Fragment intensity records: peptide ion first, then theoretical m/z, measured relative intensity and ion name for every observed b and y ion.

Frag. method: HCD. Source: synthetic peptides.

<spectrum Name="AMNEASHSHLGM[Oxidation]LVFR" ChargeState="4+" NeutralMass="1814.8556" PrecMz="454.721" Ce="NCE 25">
<m_z>175.119 203.085 322.187 421.256 426.244 433.892 457.571 494.773 500.586 534.340 538.289 538.600 582.280 606.819 641.769 650.335 681.375 685.854 738.397 750.375 807.396 851.481 1075.572</m_z>
<rel_int>1 13 11 11 4 2 7 2 2 10 9 100 42 6 7 24 2 43 12 10 11 3 2</rel_int>
<assignment>"y1" "b2" "y2" "y3" "y7++" "y11+++" "y12+++" "y8++" "y13+++" "y4" "y9++" "y14+++" "y15+++" "y10++" "b12++" "y11++" "y5" "y12++" "y6" "y13++" "y14++" "y7" "y9"</assignment>
</spectrum>

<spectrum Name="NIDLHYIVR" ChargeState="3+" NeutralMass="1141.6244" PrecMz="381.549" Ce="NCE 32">
<m_z>175.119 228.134 274.187 275.671 344.200 387.271 400.742 458.256 514.798 550.335 687.394 800.478 915.505</m_z>
<rel_int>24 2 31 5 85 44 16 31 1 100 24 3 3</rel_int>
<assignment>"y1" "b2" "y2" "y4++" "y5++" "y3" "y6++" "y7++" "y8++" "y4" "y5" "y6" "y7"</assignment>
</spectrum>

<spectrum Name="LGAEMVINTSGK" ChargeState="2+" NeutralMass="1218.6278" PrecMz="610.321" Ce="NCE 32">
<m_z>147.113 171.113 204.134 242.150 291.166 371.193 392.214 502.233 506.257 601.301 619.341 718.409 849.450 978.492 1049.530 1106.551</m_z>
<rel_int>3 82 13 40 23 19 29 11 60 14 100 82 84 35 20 56</rel_int>
<assignment>"y1" "b2" "y2" "b3" "y3" "b4" "y4" "b5" "y5" "b6" "y6" "y7" "y8" "y9" "y10" "y11"</assignment>
</spectrum>

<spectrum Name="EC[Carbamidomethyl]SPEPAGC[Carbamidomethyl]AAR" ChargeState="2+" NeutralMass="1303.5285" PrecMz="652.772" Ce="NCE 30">
<m_z>175.119 246.156 290.081 317.193 351.671 377.113 464.719 477.224 508.235 534.245 605.282 702.335 831.378 928.431 1015.463</m_z>
<rel_int>5 3 16 3 21 9 16 4 10 15 5 100 12 70 32</rel_int>
<assignment>"y1" "y2" "b2" "y3" "y7++" "b3" "y9++" "y4" "y10++" "y5" "y6" "y7" "y8" "y9" "y10"</assignment>
</spectrum>

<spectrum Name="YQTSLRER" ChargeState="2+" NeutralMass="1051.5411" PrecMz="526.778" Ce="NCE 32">
<m_z>175.119 287.177 292.129 304.162 330.693 381.217 393.177 445.246 460.263 573.347 660.379 749.394 761.426 878.437 889.485</m_z>
<rel_int>100 3 85 15 8 21 6 50 5 8 16 16 66 58 8</rel_int>
<assignment>"y1" "y4++" "b2" "y2" "y5++" "y6++" "b3" "y7++" "y3" "y4" "y5" "b6" "y6" "b7" "y7"</assignment>
</spectrum>

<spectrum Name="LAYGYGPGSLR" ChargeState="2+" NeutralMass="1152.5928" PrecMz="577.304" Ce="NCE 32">
<m_z>175.119 185.128 265.158 288.203 293.669 348.192 375.201 405.213 432.257 485.243 529.309 586.331 749.394 806.416 969.479 1040.516</m_z>
<rel_int>6 32 10 3 2 3 5 9 3 10 43 97 42 100 67 21</rel_int>
<assignment>"y1" "b2" "y5++" "y2" "y6++" "b3" "y7++" "b4" "y4" "y9++" "y5" "y6" "y7" "y8" "y9" "y10"</assignment>
</spectrum>

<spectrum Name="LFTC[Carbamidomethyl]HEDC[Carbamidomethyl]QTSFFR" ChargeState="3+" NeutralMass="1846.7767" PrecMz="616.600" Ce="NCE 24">
<m_z>175.119 261.160 322.187 329.171 362.207 452.187 469.256 473.216 532.202 556.288 596.232 646.755 657.336 663.780 743.796 785.394 794.319 867.854 903.367 945.425 1060.452 1063.397 1189.494 1191.456 1326.553</m_z>
<rel_int>3 19 4 2 2 1 8 2 3 27 6 5 33 13 9 7 100 32 3 3 2 4 2 2 1</rel_int>
<assignment>"y1" "b2" "y2" "y5++" "b3" "b7++" "y3" "y7++" "b8++" "y4" "b9++" "b10++" "y5" "y10++" "y11++" "y6" "y12++" "y13++" "b7" "y7" "y8" "b8" "y9" "b9" "y10"</assignment>
</spectrum>

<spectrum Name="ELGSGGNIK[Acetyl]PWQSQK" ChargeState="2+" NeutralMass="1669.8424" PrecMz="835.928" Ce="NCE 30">
<m_z>147.113 243.134 275.171 300.155 362.203 472.253 490.262 615.273 676.341 728.357 773.394 898.463 943.500 1056.584 1170.627 1227.648 1284.670 1371.702 1428.723</m_z>
<rel_int>3 4 2 1 15 3 9 3 7 4 100 5 35 8 5 5 8 2 5</rel_int>
<assignment>"y1" "b2" "y2" "b3" "y3" "y7++" "y4" "b7" "y5" "b8" "y6" "b9" "y7" "y8" "y9" "y10" "y11" "y12" "y13"</assignment>
</spectrum>

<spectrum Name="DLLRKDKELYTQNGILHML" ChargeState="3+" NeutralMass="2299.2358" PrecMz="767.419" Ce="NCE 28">
<m_z>229.118 263.142 400.201 435.264 499.785 513.285 556.327 637.859 683.391 688.383 741.425 752.412 780.416 797.434 809.433 837.930 894.486 925.492 951.028 998.563 1019.558 1026.540 1189.603</m_z>
<rel_int>5 21 37 11 16 11 53 68 16 37 11 32 11 21 16 26 53 11 100 5 32 21 11</rel_int>
<assignment>"b2" "y2" "y3" "b7++" "b8++" "y4" "b9++" "b10++" "y6" "b11++" "b6" "b12++" "y13++" "y7" "b13++" "y14++" "b15++" "y8" "b16++" "b8" "b17++" "y9" "y10"</assignment>
</spectrum>

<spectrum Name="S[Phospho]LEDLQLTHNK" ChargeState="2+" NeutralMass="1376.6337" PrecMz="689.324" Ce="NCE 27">
<m_z>147.113 261.156 281.090 398.215 410.132 427.248 484.762 499.262 525.159 549.283 605.825 612.346 740.405 853.489 968.516 1097.559 1117.493</m_z>
<rel_int>12 37 13 42 15 10 12 50 14 49 27 54 66 47 100 33 6</rel_int>
<assignment>"y1" "y2" "b2" "y3" "b3" "y7++" "y8++" "y4" "b4" "y9++" "y10++" "y5" "y6" "y7" "y8" "y9" "b9"</assignment>
</spectrum>

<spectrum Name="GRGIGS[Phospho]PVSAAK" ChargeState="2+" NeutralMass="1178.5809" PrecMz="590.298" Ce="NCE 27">
<m_z>147.113 214.130 218.150 289.187 376.219 384.235 441.257 517.245 572.340 608.255 796.360 804.376 962.445 966.466 1033.483</m_z>
<rel_int>66 12 37 30 53 9 8 8 100 13 8 24 14 14 32</rel_int>
<assignment>"y1" "b2" "y2" "y3" "y4" "b4" "b5" "b11++" "y6" "b6" "y8" "b8" "b10" "y10" "b11"</assignment>
</spectrum>

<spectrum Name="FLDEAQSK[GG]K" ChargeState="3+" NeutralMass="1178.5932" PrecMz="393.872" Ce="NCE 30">
<m_z>147.113 261.160 338.193 376.187 389.251 476.283 505.229 576.266 604.341 675.378 804.421 919.448</m_z>
<rel_int>35 46 3 44 36 100 29 8 29 64 13 20</rel_int>
<assignment>"y1" "b2" "y5++" "b3" "y2" "y3" "b4" "b5" "y4" "y5" "y6" "y7"</assignment>
</spectrum>

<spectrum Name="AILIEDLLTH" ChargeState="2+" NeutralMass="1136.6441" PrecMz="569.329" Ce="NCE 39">
<m_z>156.077 185.128 257.124 298.213 370.208 411.297 483.293 598.320 727.362 840.446 953.530</m_z>
<rel_int>84 100 91 30 22 1 13 12 24 14 7</rel_int>
<assignment>"y1" "b2" "y2" "b3" "y3" "b4" "y4" "y5" "y6" "y7" "y8"</assignment>
</spectrum>

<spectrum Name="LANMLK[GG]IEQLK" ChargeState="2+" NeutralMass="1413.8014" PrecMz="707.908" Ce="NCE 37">
<m_z>147.113 185.128 260.197 299.171 388.255 430.212 436.764 493.306 517.298 543.296 558.826 630.382 872.520 985.604 1116.645 1230.688</m_z>
<rel_int>53 58 40 97 24 23 9 14 61 10 12 83 100 81 30 22</rel_int>
<assignment>"y1" "b2" "y2" "b3" "y3" "b4" "y6++" "y7++" "y4" "b5" "y8++" "y5" "y6" "y7" "y8" "y9"</assignment>
</spectrum>